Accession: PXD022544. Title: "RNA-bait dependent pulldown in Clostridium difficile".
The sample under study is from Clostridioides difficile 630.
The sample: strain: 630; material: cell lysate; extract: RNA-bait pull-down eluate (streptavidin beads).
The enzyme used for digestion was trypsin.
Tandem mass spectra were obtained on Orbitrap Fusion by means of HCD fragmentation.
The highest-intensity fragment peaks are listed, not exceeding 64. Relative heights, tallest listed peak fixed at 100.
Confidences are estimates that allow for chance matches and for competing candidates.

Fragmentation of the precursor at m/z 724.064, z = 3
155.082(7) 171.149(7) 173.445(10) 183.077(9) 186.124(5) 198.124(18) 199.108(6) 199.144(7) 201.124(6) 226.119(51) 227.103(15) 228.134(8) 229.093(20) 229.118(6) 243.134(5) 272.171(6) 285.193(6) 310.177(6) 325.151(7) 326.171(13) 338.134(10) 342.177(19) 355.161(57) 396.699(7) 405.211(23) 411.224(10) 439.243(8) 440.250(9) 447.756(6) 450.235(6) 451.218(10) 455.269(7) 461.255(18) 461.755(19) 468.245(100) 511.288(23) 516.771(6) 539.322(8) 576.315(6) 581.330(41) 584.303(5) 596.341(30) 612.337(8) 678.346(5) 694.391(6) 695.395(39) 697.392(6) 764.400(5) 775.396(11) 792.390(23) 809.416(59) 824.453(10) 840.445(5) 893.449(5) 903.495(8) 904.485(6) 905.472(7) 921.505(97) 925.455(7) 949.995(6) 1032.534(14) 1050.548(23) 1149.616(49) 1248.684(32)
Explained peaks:
  310.177 y2 +YK
  411.224 y3 +T
  539.322 y4 +K
  596.341 y5 +G
  824.453 y7 +EV
  921.505 y8 +P
  461.255 y8++
  1050.548 y9 +E
  1149.616 y10 +V
  1248.684 y11 +V
  226.119 b2 +[Delta:H(2)C(2)]-AQ
  355.161 b3 +E
  468.245 b4 +L
  581.330 b5 +I
  809.416 b7 +NN
  903.495 y8-H2O
  1032.534 y9-H2O
  516.771 y9-H2O++
  338.134 b3-NH3
  450.235 b4-H2O
  451.218 b4-NH3
  678.346 b6-NH3
  792.390 b7-NH3
  904.485 b8-H2O
  905.472 b8-NH3
  198.124 a2
  440.250 a4
  171.149 int(VV-CO)
  186.124 int(GK)
  199.108 int(EP-CO)
  199.144 int(VV)
  201.124 int(VE-CO)
  227.103 int(EP)
  228.134 int(IN)
  229.093 int(NN)
  229.118 int(VE)
  243.134 int(EL)
  285.193 int(VGK)
  326.171 int(VEP)
  342.177 int(INN)
  511.288 int(PEVGK)
  612.337 int(PEVGKT)
  461.755 y8++ iso1
Peptide: [Delta:H(2)C(2)]-AQELINNIVVEPEVGKTYK
Certainty: 0.85
Could also be: other (0.15)
Modifications: an acetaldehyde adduct on the N-terminus | Calculated monoisotopic mass: 2169.1681 Da | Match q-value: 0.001 | Taxon: Clostridioides difficile | Order taken from the database: A1-Q2, E13-V14, Y18-K19